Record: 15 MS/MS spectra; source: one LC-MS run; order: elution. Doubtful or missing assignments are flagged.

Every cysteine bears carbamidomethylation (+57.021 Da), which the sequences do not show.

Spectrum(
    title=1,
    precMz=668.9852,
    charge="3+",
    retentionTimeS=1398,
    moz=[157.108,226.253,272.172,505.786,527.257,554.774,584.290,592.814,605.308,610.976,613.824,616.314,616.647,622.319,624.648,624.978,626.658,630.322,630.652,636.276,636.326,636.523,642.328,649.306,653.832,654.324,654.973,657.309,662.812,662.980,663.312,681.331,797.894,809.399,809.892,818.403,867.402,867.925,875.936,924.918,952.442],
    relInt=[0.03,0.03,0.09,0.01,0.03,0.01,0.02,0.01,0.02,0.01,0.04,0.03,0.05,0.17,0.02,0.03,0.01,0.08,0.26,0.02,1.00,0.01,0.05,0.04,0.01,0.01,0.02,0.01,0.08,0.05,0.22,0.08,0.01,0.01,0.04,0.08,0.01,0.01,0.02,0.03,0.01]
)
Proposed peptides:
#1 RPQPSDSERPRPYS[Phospho]PR [90%]
Modifications: phosphorylation on S14
Molecular formula: C81H130N29O29P
Precursor error: +0.5 ppm
Intensity explained: 64%
Ions assigned:
272.172  y2
952.442  y7
554.774  y8^2
662.812  y10^2
924.918  y15^2
681.331  b6
527.257  b9^2
653.832  b11^2
157.108  y1-H2O
505.786  y8-H3PO4^2
613.824  y10-H3PO4^2
875.936  y15-H3PO4^2
818.403  b14-H3PO4^2
636.326  prec-H3PO4^3
662.980  prec-H2O^3
663.312  prec-NH3^3

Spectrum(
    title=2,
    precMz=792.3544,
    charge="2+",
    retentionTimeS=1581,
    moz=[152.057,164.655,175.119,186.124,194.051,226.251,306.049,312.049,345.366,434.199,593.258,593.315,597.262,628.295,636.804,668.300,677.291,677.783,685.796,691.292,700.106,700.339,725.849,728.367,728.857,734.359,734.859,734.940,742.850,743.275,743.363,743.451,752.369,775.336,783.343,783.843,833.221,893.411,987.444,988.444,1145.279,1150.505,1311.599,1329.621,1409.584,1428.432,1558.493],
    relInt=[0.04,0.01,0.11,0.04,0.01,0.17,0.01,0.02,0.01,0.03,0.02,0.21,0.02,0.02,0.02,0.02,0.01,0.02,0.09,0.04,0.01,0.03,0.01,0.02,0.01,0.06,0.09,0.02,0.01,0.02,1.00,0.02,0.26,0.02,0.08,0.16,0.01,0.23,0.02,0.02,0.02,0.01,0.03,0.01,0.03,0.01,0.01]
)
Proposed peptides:
#1 NVPRGS[Phospho]PQAYGSDR [90%]
Modifications: phosphorylation on S6
Molecular formula: C62H99N22O25P
Precursor error: +3.4 ppm
Intensity explained: 68%
Ions assigned:
175.119  y1
434.199  y4
597.262  y5
668.300  y6
893.411  y8
685.796  y12^2
691.292  b6
987.444  b9
1150.505  b10
1409.584  b13
636.804  y12-H3PO4^2
593.315  b6-H3PO4
1311.599  b13-H3PO4
186.124  a2
743.363  prec-H3PO4^2
783.343  prec-H2O^2
783.843  prec-NH3^2
988.444  b9 M+1

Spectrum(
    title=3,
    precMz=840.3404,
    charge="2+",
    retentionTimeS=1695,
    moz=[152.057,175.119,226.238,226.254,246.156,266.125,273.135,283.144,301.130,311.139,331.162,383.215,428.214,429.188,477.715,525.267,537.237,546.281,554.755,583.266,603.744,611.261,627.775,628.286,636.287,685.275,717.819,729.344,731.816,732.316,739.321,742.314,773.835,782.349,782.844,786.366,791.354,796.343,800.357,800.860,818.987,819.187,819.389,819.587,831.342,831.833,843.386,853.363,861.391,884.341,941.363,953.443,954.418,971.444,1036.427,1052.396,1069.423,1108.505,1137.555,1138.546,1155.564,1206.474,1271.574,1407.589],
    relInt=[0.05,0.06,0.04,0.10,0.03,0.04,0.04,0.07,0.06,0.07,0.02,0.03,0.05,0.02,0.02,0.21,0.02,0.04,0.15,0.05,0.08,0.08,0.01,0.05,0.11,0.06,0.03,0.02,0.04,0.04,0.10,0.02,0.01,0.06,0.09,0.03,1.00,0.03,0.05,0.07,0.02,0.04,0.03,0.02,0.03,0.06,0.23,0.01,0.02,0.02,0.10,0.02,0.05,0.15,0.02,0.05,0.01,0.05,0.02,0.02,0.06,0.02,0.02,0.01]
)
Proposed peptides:
#1 FYYHQGGGGS[Phospho]YHAR [99%]
Modifications: phosphorylation on S10
Molecular formula: C73H95N22O23P
Precursor error: -0.9 ppm
Intensity explained: 71%
Ions assigned:
175.119  y1
246.156  y2
383.215  y3
546.281  y4
884.341  y8
941.363  y9
1069.423  y10
1206.474  y11
603.744  y11^2
685.275  y12^2
311.139  b2
611.261  b4
739.321  b5
796.343  b6
853.363  b7
729.344  y7-H3PO4
786.366  y8-H3PO4
843.386  y9-H3PO4
971.444  y10-H3PO4
1052.396  y10-NH3
1108.505  y11-H3PO4
554.755  y11-H3PO4^2
1271.574  y12-H3PO4
636.287  y12-H3PO4^2
717.819  y13-H3PO4^2
1036.427  b10-H3PO4
1407.589  b13-H3PO4
283.144  a2
583.266  a4
791.354  prec-H3PO4^2
831.342  prec-H2O^2
831.833  prec-NH3^2
266.125  internal HQ
273.135  internal YH-CO
301.130  internal YH
429.188  internal YHQ

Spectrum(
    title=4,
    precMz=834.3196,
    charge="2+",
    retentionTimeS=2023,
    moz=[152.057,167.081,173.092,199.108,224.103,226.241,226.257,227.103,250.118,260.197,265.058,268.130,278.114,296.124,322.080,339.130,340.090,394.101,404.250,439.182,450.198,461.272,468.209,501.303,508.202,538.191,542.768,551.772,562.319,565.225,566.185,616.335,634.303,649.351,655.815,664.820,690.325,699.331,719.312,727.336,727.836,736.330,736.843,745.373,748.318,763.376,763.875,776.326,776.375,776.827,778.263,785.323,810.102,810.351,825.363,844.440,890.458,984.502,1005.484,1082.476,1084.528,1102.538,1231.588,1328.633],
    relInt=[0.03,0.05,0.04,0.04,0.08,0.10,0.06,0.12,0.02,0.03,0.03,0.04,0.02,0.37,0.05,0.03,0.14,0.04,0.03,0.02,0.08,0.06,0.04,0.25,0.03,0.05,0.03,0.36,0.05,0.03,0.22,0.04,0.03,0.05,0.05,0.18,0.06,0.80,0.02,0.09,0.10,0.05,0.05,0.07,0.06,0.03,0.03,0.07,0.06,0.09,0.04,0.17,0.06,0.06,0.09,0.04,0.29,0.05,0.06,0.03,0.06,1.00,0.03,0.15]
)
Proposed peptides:
#1 DATS[Phospho]MGT[Phospho]VEDPKEK [55%]
#2 DAT[Phospho]SMGT[Phospho]VEDPKEK [30%]
#3 something else [15%]
The doubt is over which residue is modified.
Ions assigned for the leading candidate:
404.250  y3
501.303  y4
616.335  y5
745.373  y6
844.440  y7
1082.476  y9
984.502  y9-H3PO4
785.323  prec-H3PO4^2

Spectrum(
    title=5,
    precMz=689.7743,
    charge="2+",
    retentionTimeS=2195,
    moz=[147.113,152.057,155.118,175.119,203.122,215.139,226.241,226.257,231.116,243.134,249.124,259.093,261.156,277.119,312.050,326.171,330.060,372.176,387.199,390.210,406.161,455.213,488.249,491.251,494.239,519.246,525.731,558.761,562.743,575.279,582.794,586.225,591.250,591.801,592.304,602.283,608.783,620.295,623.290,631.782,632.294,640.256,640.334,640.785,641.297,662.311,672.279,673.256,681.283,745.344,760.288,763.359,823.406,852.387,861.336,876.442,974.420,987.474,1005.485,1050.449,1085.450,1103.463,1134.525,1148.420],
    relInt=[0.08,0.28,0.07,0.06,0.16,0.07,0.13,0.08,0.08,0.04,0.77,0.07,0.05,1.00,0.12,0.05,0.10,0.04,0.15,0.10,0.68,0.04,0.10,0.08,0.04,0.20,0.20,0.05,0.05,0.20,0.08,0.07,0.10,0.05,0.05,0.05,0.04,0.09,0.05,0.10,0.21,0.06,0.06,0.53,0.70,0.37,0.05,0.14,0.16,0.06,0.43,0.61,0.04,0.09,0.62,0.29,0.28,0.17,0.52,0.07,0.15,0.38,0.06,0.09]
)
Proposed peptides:
#1 VMS[Phospho]ESEM[Oxidation]VSGAR [85%]
#2 something else [15%]
Modifications: phosphorylation on S3 and oxidation on M7
Molecular formula: C50H88N15O24PS2
Precursor error: +2.5 ppm
Intensity explained: 12%
Ions assigned:
175.119  y1
390.210  y4
852.387  y8
1148.420  y10
231.116  b2
1050.449  y10-H3PO4
525.731  y10-H3PO4^2
591.250  y11-H3PO4^2
203.122  a2
640.785  prec-H3PO4^2

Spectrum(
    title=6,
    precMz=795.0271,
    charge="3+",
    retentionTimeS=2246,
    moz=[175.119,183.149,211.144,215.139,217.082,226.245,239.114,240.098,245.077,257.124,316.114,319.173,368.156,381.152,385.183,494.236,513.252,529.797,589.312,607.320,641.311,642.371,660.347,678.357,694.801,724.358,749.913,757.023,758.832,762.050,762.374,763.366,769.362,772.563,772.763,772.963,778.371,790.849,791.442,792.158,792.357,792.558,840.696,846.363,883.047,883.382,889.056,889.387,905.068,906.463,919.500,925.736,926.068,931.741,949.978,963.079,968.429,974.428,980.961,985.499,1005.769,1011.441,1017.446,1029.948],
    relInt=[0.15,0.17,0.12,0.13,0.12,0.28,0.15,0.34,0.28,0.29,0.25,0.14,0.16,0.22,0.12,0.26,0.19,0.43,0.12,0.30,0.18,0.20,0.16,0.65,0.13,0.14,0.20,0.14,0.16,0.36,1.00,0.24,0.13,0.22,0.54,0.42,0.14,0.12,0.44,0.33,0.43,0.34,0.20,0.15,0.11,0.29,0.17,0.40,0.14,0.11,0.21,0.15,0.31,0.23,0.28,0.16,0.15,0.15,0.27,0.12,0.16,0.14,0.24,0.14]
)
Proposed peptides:
#1 DEAASES[Phospho]DGSAPKPPRPPQPNR [85%]
#2 something else [15%]
Modifications: phosphorylation on S7
Molecular formula: C95H152N31O39P
Precursor error: -0.3 ppm
Intensity explained: 21%
Ions assigned:
175.119  y1
529.797  y9^2
642.371  y11^2
749.913  y14^2
245.077  b2
316.114  b3
906.463  y17-H3PO4^2
949.978  y18-H3PO4^2
985.499  y19-H3PO4^2
217.082  a2
762.374  prec-H3PO4^3

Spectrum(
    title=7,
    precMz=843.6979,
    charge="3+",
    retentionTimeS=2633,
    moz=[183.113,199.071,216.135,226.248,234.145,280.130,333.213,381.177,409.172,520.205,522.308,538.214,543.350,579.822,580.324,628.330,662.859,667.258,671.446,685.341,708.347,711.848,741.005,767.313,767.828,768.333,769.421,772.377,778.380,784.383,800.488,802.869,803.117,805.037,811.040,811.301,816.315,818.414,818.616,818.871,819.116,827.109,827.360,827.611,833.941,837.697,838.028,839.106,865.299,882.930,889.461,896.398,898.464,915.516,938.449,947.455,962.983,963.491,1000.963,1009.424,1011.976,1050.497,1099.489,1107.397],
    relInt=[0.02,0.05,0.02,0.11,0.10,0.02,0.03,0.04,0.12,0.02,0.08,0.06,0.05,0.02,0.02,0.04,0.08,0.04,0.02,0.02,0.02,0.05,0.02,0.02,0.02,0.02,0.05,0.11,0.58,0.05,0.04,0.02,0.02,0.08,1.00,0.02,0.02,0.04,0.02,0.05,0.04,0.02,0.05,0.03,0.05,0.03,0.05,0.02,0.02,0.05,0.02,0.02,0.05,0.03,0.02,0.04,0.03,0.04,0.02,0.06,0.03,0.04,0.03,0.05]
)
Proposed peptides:
#1 [Gln->pyro-Glu]-QVS[Phospho]EEEEGRPS[Phospho]DKDEKPIVSK [99%]
Modifications: cyclisation to pyroglutamate on the N-terminus, phosphorylation on S3 and phosphorylation on S11
Molecular formula: C99H163N27O46P2
Precursor error: -0.1 ppm
Intensity explained: 61%
Ions assigned:
234.145  y2
333.213  y3
543.350  y5
671.446  y6
800.488  y7
915.516  y8
522.308  y9^2
579.822  y10^2
711.848  y12^2
818.414  y14^2
882.930  y15^2
947.455  y16^2
1011.976  y17^2
1107.397  b9
865.299  b14^2
216.135  y2-H2O
662.859  y12-H3PO4^2
769.421  y14-H3PO4^2
833.941  y15-H3PO4^2
898.464  y16-H3PO4^2
938.449  y16-H2O^2
962.983  y17-H3PO4^2
280.130  b3-H3PO4
409.172  b4-H3PO4
538.214  b5-H3PO4
667.258  b6-H3PO4
1009.424  b9-H3PO4
816.315  b14-H3PO4^2
1099.489  b19-H3PO4^2
183.113  a2
811.040  prec-H3PO4^3
837.697  prec-H2O^3
838.028  prec-NH3^3
580.324  y10^2 M+1
963.491  y17-H3PO4^2 M+1

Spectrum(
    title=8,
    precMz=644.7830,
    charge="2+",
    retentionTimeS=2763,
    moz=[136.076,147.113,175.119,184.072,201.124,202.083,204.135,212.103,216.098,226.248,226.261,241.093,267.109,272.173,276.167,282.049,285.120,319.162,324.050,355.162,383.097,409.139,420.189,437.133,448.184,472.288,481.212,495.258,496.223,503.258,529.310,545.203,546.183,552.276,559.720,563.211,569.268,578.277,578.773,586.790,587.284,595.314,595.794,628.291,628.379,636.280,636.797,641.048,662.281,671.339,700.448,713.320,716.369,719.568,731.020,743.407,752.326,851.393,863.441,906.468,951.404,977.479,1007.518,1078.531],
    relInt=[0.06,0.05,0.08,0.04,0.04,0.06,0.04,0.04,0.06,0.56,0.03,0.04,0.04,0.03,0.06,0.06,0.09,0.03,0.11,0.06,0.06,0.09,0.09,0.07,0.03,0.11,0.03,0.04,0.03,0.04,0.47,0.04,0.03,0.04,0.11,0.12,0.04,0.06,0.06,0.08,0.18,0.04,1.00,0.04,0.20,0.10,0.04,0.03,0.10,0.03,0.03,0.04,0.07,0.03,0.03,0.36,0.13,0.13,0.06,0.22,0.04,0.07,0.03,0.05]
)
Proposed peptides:
#1 S[Phospho]NTYDVGPVTR [70%]
#2 SNT[Phospho]YDVGPVTR [30%]
The doubt is over which residue is modified.
Ions assigned for the leading candidate:
175.119  y1
276.167  y2
472.288  y4
529.310  y5
628.379  y6
743.407  y7
906.468  y8
1007.518  y9
282.049  b2
383.097  b3
495.258  y9-H2O^2
552.276  y10-H2O^2
184.072  b2-H3PO4
285.120  b3-H3PO4
448.184  b4-H3PO4
563.211  b5-H3PO4
662.281  b6-H3PO4
595.794  prec-H3PO4^2
201.124  internal VT
216.098  internal NT
136.076  immonium Y
Likely interfering peptide: NPTNFNVDNVR (2+), giving b2 212.103, y4 503.258, y6 716.369, y7 863.441, y8 977.479, y9 1078.531

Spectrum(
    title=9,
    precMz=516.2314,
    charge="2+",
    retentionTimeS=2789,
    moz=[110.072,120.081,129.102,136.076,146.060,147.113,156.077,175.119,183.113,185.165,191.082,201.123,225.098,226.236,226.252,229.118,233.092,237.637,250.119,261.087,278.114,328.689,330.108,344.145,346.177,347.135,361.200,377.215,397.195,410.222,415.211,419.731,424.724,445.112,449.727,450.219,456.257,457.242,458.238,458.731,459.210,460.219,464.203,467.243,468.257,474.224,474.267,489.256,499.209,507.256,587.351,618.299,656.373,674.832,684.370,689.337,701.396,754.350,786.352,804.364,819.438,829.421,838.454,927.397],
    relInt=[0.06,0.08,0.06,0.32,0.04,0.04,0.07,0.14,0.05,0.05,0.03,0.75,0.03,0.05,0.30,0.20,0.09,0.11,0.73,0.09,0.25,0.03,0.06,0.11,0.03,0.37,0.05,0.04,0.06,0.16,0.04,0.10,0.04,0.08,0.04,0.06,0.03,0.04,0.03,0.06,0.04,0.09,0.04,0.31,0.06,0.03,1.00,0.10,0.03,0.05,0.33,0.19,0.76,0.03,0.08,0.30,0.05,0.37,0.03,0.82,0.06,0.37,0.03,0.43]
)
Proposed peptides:
#1 NYS[Phospho]LPTTR [99%]
Modifications: phosphorylation on S3
Molecular formula: C41H67N12O17P
Precursor error: -0.2 ppm
Intensity explained: 51%
Ions assigned:
175.119  y1
377.215  y3
474.267  y4
237.637  y4^2
587.351  y5
754.350  y6
459.210  y7^2
278.114  b2
445.112  b3
456.257  y4-H2O
457.242  y4-NH3
656.373  y6-H3PO4
328.689  y6-H3PO4^2
819.438  y7-H3PO4
410.222  y7-H3PO4^2
261.087  b2-NH3
347.135  b3-H3PO4
460.219  b4-H3PO4
250.119  a2
467.243  prec-H3PO4^2
136.076  immonium Y

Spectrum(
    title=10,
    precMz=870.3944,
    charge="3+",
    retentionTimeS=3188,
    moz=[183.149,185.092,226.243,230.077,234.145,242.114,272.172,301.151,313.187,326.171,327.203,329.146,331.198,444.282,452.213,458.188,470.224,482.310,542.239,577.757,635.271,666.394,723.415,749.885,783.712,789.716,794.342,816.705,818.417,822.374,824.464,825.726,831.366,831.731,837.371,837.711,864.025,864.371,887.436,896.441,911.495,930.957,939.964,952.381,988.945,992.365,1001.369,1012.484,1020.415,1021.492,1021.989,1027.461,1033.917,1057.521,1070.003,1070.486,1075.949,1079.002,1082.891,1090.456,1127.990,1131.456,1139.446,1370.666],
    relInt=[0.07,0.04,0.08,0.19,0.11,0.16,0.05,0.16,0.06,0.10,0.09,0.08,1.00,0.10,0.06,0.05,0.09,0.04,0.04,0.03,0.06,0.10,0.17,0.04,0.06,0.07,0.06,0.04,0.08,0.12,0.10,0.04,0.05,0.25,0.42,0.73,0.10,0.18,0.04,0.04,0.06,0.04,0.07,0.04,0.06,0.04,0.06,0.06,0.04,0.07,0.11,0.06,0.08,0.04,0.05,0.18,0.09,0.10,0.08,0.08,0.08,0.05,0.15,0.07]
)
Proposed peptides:
#1 SGPLDYSS[Phospho]SHKGGSGSNSTGPSPLPR [55%]
#2 SGPLDYSSS[Phospho]HKGGSGSNSTGPSPLPR [40%]
The doubt is over which residue is modified.
Ions assigned for the leading candidate:
272.172  y2
482.310  y4
666.394  y6
723.415  y7
824.464  y8
911.495  y9
1370.666  y15
749.885  y16^2
818.417  y17^2
988.945  y20^2
1070.486  y21^2
1127.990  y22^2
822.374  y24^3
242.114  b3
470.224  b5
896.441  y19-H3PO4^2
939.964  y20-H3PO4^2
1021.492  y21-H3PO4^2
1079.002  y22-H3PO4^2
452.213  b5-H2O
326.171  internal PLD
1021.989  y21-H3PO4^2 M+1

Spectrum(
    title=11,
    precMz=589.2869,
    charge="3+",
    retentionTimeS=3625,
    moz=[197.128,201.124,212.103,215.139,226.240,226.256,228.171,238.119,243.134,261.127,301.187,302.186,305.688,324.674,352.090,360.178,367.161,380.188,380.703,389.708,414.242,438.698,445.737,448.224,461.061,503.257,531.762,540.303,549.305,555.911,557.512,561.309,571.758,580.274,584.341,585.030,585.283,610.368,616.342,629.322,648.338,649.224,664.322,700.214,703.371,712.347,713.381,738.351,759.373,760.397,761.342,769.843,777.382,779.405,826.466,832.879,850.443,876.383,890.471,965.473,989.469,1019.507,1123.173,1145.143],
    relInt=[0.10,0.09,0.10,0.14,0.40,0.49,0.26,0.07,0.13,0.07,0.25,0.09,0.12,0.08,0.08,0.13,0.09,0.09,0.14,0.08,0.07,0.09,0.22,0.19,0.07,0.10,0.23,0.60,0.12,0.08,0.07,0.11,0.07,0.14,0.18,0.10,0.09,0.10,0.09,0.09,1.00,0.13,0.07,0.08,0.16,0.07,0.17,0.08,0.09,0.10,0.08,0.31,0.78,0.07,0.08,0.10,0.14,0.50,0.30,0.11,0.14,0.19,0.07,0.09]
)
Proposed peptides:
#1 VKPSS[Phospho]PAELESLM[Oxidation]GPK [80%]
#2 VKPS[Phospho]SPAELESLM[Oxidation]GPK [20%]
The doubt is over which residue is modified.
Ions assigned for the leading candidate:
301.187  y3
448.224  y4
561.309  y5
648.338  y6
324.674  y6^2
777.382  y7
890.471  y8
445.737  y8^2
1019.507  y9
769.843  y14^2
228.171  b2
876.383  b8
438.698  b8^2
989.469  b9
584.341  y6-CH4SO
713.381  y7-CH4SO
759.373  y7-H2O
380.188  y7-H2O^2
826.466  y8-CH4SO
389.708  b8-H3PO4^2
201.124  internal SL
215.139  internal EL-CO
243.134  internal EL
261.127  internal LM[Oxidation]
352.090  internal PSS[Phospho]
649.224  internal PSS[Phospho]PAE

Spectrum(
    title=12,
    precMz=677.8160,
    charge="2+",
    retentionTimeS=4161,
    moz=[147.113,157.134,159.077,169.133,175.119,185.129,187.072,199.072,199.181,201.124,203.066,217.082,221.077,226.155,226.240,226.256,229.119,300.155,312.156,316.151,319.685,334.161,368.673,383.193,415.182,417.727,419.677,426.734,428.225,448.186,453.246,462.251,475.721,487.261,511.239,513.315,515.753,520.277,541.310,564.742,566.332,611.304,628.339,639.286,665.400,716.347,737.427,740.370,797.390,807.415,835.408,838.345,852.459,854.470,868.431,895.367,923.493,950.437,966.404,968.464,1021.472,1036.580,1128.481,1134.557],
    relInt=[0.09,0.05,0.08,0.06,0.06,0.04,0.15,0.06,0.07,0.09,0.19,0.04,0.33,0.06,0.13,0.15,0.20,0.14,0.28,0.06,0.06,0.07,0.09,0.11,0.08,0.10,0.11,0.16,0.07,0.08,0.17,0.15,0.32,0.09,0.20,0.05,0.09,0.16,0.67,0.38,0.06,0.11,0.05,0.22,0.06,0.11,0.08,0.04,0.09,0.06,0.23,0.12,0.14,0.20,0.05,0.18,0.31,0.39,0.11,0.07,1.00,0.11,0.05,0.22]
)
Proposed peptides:
#1 RTTS[Phospho]LPVDAIDS [60%]
#2 RTT[Phospho]SLPVDAIDS [20%]
#3 RT[Phospho]TSLPVDAIDS [15%]
The doubt is over which residue is modified.
Ions assigned for the leading candidate:
221.077  y2
334.161  y3
716.347  y7
639.286  b5
368.673  b6^2
835.408  b7
950.437  b8
475.721  b8^2
1021.472  b9
511.239  b9^2
1134.557  b10
203.066  y2-H2O
316.151  y3-H2O
428.225  b4-H3PO4
541.310  b5-H3PO4
319.685  b6-H3PO4^2
737.427  b7-H3PO4
852.459  b8-H3PO4
426.734  b8-H3PO4^2
923.493  b9-H3PO4
462.251  b9-H3PO4^2
1036.580  b10-H3PO4
807.415  a7
157.134  internal AI-CO
159.077  internal DA-CO
185.129  internal AI
187.072  internal DA
201.124  internal ID-CO
229.119  internal ID
300.155  internal DAI
312.156  internal PVD
383.193  internal PVDA
415.182  internal DAID
611.304  internal PVDAID

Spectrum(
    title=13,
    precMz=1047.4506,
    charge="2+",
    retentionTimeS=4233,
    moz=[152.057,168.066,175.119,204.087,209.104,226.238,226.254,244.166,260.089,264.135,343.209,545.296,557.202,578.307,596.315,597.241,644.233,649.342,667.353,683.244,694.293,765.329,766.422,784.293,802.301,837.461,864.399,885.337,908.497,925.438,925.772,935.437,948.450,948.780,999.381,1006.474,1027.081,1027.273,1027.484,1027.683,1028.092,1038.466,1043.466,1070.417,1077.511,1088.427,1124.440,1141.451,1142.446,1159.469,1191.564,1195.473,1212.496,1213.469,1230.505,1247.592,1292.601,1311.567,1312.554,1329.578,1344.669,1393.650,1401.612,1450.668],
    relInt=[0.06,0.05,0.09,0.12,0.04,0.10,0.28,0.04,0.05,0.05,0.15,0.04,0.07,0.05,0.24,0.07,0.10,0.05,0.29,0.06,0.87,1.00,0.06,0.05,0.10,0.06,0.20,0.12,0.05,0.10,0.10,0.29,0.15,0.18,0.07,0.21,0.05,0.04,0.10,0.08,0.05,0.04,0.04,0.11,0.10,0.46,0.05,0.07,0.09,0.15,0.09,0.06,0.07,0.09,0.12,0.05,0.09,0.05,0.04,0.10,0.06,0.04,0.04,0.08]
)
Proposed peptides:
#1 [Gln->pyro-Glu]-QWSGDSGTTNAAAVAPSS[Phospho]PAR [90%]
#2 [Gln->pyro-Glu]-QWSGDSGTTNAAAVAPS[Phospho]SPAR [5%]
The doubt is over which residue is modified.
Modifications: cyclisation to pyroglutamate on the N-terminus and phosphorylation on S18
Molecular formula: C84H129N26O35P
Precursor error: +0.7 ppm
Intensity explained: 74%
Ions assigned for the leading candidate:
175.119  y1
343.209  y3
597.241  y5
694.293  y6
765.329  y7
864.399  y8
935.437  y9
1006.474  y10
1077.511  y11
1191.564  y12
1292.601  y13
1393.650  y14
1450.668  y15
557.202  b5
644.233  b6
802.301  b8
1088.427  b11
1159.469  b12
1230.505  b13
1329.578  b14
596.315  y6-H3PO4
667.353  y7-H3PO4
766.422  y8-H3PO4
837.461  y9-H3PO4
908.497  y10-H3PO4
683.244  b7-H2O
784.293  b8-H2O
885.337  b9-H2O
999.381  b10-H2O
1070.417  b11-H2O
1141.451  b12-H2O
1142.446  b12-NH3
1212.496  b13-H2O
1213.469  b13-NH3
1311.567  b14-H2O
1312.554  b14-NH3
260.089  internal SGD

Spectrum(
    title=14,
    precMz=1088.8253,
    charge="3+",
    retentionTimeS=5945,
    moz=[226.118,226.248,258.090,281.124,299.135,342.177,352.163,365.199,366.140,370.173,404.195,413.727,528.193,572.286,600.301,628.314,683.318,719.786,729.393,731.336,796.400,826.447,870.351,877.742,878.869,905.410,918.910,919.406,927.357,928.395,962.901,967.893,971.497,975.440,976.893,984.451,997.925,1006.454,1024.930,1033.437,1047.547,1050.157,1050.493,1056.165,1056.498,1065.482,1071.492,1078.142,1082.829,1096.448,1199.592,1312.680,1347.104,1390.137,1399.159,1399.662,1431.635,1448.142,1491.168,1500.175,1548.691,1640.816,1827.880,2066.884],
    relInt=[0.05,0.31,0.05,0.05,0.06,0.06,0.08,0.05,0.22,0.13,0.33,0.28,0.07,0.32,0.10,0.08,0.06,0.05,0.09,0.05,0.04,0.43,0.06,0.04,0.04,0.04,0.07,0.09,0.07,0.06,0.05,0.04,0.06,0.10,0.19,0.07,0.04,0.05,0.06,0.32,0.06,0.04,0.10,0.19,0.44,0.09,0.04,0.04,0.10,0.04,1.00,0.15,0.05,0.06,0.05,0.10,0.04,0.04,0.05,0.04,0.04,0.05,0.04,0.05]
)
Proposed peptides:
#1 APGGSPTYSTGSS[Phospho]AHWDNVIPMGTLQPAPCK [35%]
#2 APGGSPTYSTGS[Phospho]SAHWDNVIPMGTLQPAPCK [30%]
#3 APGGSPTYS[Phospho]TGSSAHWDNVIPMGTLQPAPCK [15%]
#4 APGGSPTYST[Phospho]GSSAHWDNVIPMGTLQPAPCK [5%]
#5 something else [15%]
The doubt is over which residue is modified.
Ions assigned for the leading candidate:
404.195  y3
572.286  y5
971.497  y9
1199.592  y11
600.301  y11^2
1312.680  y12
1640.816  y15
1448.142  y26^2
1548.691  y29^2
226.118  b3
370.173  b5
731.336  b8
919.406  b10
719.786  b15^2
927.357  b18^2
976.893  b19^2
1033.437  b20^2
683.318  y6-NH3
796.400  y7-NH3
1399.159  y26-H3PO4^2
352.163  b5-H2O
967.893  b19-H2O^2
984.451  b20-H3PO4^2
1024.930  b20-NH3^2
342.177  a5
1056.165  prec-H3PO4^3
1082.829  prec-H2O^3
258.090  internal PC
299.135  internal PGGS
628.314  internal PMGTLQ
1056.498  prec-H3PO4^3 M+1
1399.662  y26-H3PO4^2 M+1

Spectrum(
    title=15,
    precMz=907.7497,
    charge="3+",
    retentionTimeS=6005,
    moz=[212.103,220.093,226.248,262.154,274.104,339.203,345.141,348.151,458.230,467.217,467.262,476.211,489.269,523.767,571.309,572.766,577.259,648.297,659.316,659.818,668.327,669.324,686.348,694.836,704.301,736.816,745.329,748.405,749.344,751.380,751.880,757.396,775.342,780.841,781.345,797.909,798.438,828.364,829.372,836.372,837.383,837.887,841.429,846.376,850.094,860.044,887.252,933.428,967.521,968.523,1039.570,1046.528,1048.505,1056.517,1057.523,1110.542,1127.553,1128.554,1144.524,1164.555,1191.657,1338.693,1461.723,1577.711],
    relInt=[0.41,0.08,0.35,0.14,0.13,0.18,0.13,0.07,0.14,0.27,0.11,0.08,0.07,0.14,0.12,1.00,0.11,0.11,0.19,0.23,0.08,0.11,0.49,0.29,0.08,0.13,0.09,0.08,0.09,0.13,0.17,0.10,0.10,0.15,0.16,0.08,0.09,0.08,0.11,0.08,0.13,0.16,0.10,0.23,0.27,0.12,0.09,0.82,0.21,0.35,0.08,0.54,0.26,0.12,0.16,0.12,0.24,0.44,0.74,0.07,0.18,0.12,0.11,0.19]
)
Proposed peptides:
#1 SDAALLNLEEGSS[Phospho]PIPNPSTAAEDSR [80%]
#2 SDAALLNLEEGS[Phospho]SPIPNPSTAAEDSR [20%]
The doubt is over which residue is modified.
Ions assigned for the leading candidate:
262.154  y2
577.259  y5
648.297  y6
749.344  y7
836.372  y8
933.428  y9
467.217  y9^2
1144.524  y11
572.766  y11^2
274.104  b3
345.141  b4
458.230  b5
571.309  b6
798.438  b8
1056.517  b10
1577.711  b15
669.324  y13-NH3^2
668.327  b7-NH3
1057.523  b10 M+1

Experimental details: The material is from Arabidopsis thaliana. Conditions of this sample: strain: Col-0; genotype: wild type; material: shoot; treatment: abscisic acid (ABA); dose: 50 µM; time: 90 min; extract: phosphopeptide enrichment (HAMMOC). Protein cleavage by trypsin. Recorded with HCD fragmentation (instrument: Q Exactive).